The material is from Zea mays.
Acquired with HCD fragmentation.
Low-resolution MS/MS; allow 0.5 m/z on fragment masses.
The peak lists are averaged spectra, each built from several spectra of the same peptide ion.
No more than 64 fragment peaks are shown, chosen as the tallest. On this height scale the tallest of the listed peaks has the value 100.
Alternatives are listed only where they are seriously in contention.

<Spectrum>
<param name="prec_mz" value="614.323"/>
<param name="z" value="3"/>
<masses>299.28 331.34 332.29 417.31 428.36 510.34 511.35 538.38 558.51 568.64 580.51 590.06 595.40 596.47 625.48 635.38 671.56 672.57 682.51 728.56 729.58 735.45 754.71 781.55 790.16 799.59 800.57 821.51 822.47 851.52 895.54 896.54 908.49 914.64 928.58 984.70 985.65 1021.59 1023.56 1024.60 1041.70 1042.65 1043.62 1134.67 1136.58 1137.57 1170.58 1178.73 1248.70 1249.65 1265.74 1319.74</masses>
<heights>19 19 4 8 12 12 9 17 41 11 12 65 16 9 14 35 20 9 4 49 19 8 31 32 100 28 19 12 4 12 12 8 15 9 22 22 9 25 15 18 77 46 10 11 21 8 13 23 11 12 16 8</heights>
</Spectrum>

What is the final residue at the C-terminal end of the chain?
Lysine, symbol K.

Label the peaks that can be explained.
y3 +ALK at 331.34 | y5 +IN at 558.51 | y6 +L at 671.56 | y7 +G at 728.56 | y8 +A at 799.59 | y10 +AN at 984.70 | y11 +G at 1041.70 | y12 +H at 1178.73 | y12 2+ at 590.06 | y15 2+ +ELS at 754.71 | y16 2+ +A at 790.16 | b9 at 928.58 | b12 +NAG at 1170.58 | y4-NH3 at 428.36 | y8-H2O at 781.55 | a6 at 635.38 | y13 or b13-H2O at 1265.74 | y6 M+1 at 672.57 | y7 M+1 at 729.58 | y10 M+1 at 985.65 | y11 M+1 at 1042.65

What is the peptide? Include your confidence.
FDAELSHGANAGLINALK - near certain

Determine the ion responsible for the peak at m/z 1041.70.
m/z: 1041.70 | Ion: y11 | Description: the last 11 residues (GANAGLINALK), charge 1+

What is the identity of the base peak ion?
m/z 790.16 is y16 2+: the last 16 residues (AELSHGANAGLINALK), charge 2+.